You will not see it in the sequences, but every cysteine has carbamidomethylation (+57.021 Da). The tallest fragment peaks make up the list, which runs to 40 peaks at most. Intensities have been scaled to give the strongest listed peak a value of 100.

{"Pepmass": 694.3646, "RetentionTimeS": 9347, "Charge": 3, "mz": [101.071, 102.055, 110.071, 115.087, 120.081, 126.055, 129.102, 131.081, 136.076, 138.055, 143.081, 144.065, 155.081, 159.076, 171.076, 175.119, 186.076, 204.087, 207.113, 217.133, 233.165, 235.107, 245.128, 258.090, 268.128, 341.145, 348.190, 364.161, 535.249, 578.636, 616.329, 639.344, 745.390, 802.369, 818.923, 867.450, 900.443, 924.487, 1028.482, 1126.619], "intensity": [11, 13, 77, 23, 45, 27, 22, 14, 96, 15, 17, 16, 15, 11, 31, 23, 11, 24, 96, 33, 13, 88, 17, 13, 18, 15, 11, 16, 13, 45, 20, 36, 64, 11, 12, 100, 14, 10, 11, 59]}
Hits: {"AYLPFPEHPQDLTVNAIR": "probable"}
Mods: none
Chemical formula: C96H145N25O27
Calculated mass: 2080.0742 Da
Precursor mass error: -1.1 ppm
Cleavages seen: 6 of 17
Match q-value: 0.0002
Residues whose order the peaks leave open: A1-Y2, P6-H8, P9-I17
Interpreted peaks: 867.45 (y(15)++), 136.08 (immonium Y), 207.11 (a(2)), 235.11 (b(2)), 110.07 (immonium H), 745.39 (y(13)++), 1126.62 (y(10)), 120.08 (immonium F), 578.64 (y(15)+++), 217.13 (int. PF-CO), 175.12 (y(1)), 616.33 (y(16)+++), 245.13 (int. PF), 364.16 (int. PEH), 341.15 (int. PQD), 102.06 (immonium E), 818.92 (y(14)++), 101.07 (immonium Q), 348.19 (b(3))

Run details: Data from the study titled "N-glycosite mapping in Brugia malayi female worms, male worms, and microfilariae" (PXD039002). The sample was obtained from Brugia malayi. Sample conditions: material: whole worms; time: adult male; treatment: PNGase F deglycosylation in 18O water; extract: total tryptic peptides (no enrichment). Peptides were generated by digestion with trypsin. Data acquired on Q Exactive.